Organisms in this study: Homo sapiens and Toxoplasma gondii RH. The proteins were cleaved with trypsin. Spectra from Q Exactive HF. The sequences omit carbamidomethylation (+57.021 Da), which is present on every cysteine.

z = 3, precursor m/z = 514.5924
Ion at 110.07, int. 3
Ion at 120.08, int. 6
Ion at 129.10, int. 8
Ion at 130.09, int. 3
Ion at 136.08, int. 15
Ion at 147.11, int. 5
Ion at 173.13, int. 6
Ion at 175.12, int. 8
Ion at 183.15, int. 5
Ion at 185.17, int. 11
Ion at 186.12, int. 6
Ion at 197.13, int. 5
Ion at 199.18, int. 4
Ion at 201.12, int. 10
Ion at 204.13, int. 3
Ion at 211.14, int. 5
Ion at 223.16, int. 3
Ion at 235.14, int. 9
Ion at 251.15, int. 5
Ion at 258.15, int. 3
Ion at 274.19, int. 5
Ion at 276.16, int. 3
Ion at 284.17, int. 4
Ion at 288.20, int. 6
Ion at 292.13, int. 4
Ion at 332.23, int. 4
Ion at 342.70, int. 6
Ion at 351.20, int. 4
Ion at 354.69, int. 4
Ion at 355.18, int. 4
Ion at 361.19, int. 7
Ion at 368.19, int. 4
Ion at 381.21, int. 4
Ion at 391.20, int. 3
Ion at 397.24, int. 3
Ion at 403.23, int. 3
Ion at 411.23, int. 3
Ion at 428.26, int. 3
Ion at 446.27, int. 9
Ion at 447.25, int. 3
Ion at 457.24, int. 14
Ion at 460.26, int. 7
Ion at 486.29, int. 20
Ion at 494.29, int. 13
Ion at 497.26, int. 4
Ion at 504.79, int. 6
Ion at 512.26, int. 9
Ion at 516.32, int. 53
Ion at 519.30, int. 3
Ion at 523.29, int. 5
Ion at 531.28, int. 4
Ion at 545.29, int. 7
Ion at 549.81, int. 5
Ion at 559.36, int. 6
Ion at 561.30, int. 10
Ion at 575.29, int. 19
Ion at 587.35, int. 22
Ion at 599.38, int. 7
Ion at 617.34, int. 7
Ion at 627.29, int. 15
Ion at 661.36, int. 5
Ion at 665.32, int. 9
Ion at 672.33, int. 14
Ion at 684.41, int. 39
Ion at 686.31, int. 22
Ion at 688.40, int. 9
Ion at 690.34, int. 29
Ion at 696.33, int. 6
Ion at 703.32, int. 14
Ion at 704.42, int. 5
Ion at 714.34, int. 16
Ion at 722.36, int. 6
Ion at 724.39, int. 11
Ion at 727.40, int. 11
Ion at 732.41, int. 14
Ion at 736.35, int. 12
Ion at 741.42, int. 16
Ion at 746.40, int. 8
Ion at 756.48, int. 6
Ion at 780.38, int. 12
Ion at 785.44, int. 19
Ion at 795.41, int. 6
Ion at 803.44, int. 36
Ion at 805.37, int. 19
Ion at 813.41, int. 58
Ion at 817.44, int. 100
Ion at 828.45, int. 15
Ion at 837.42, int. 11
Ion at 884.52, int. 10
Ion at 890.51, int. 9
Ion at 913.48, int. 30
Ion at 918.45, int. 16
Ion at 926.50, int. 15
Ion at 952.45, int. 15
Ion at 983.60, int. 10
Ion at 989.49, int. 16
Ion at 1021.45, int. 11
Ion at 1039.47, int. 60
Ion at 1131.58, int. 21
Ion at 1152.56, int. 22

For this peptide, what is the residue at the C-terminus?
R, arginine.

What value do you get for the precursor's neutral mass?
Taking the proton mass 1.00728 off the m/z and then multiplying by 3 gives 1540.755 Da.

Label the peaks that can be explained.
175.12: y1 +R, 274.19: y2 +V, 403.23: y3 +E, 516.32: y4 +L, 587.35: y5 +A, 684.41: y6 +P, 342.70: y6++, 741.42: y7 +G, 828.45: y8 +S, 251.15: b2 +HL, 512.26: b4 +FN, 627.29: b5 +D, 724.39: y7-NH3, 223.16: a2, 110.07: immonium H, 120.08: immonium F

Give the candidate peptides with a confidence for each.
HLFNDSSGPALEVR
Match confidence: 90%